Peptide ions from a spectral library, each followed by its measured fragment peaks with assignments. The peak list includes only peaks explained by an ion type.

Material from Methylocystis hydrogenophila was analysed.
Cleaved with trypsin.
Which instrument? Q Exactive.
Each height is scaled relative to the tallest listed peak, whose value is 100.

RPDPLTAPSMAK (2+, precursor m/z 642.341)
BEGIN PEAKS
(104.053,22) immonium M
(129.102,41) y1-H2O
(130.086,22) y1-NH3
(141.102,13) internal-AP-CO
(147.113,40) y1
(169.097,12) internal-AP
(218.150,31) y2
(254.162,15) b2
(369.188,100) b3
(533.276,25) y5
(604.311,11) y6
(633.834,17) p-NH3²⁺
(751.410,31) b7
(915.497,54) y9
(917.484,12) b9-H2O
(935.498,23) b9
(1038.535,13) a10
(1066.536,21) b10
(1137.573,15) b11
END PEAKS
Conf.: near certain, 99%

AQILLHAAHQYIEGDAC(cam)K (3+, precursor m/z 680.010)
BEGIN PEAKS
(147.113,16) y1
(183.077,30) b2-NH3
(199.181,9) internal-IL-CO
(200.103,100) b2
(209.104,9) internal-HA
(227.176,8) internal-IL
(307.144,20) y2
(313.187,35) b3
(322.187,7) internal-LHA
(378.180,24) y3
(478.275,6) b9²⁺
(542.309,22) b10²⁺
(550.229,22) y5
(623.838,10) b11²⁺
(681.805,10) y12²⁺
(750.338,41) y13²⁺
(792.355,22) y7
(806.880,28) y14²⁺
(830.927,10) b15²⁺
(863.423,42) y15²⁺
(919.966,38) y16²⁺
(1066.446,7) y9-NH3
(1220.539,12) y10
(1291.576,11) y11
(1362.621,9) y12
END PEAKS
Conf.: near certain, 99%

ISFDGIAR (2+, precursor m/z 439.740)
BEGIN PEAKS
(86.097,100) immonium L/I
(120.081,21) immonium F
(143.118,7) internal-GI-CO
(171.113,1) internal-GI
(173.128,15) a2
(175.119,7) y1
(201.123,11) b2
(207.113,4) internal-SF-CO
(235.107,3) internal-SF
(246.156,2) y2
(263.104,2) internal-FD
(416.261,17) y4
(531.289,11) y5
(678.356,18) y6
(747.381,2) y7-H2O
(765.389,22) y7
END PEAKS
Conf.: near certain, 99%

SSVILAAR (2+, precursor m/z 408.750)
BEGIN PEAKS
(60.045,7) a1
(72.082,100) immonium V
(86.097,33) immonium L/I
(147.076,23) a2
(157.061,4) b2-H2O
(158.093,3) y1-NH3
(159.113,6) internal-SV-CO
(175.071,24) b2
(175.119,13) y1
(185.165,20) internal-VI-CO
(187.109,4) internal-SV
(199.180,2) internal-IL-CO
(213.160,10) internal-VI
(227.176,2) internal-IL
(229.129,4) y2-NH3
(246.157,5) y2
(256.129,45) b3-H2O
(272.185,3) y5²⁺
(274.140,17) b3
(300.167,4) y3-NH3
(317.193,30) y3
(359.230,1) a4
(369.215,1) b4-H2O
(387.224,3) b4
(413.252,1) y4-NH3
(430.277,81) y4
(543.361,81) y5
(642.430,25) y6
END PEAKS
Conf.: near certain, 99%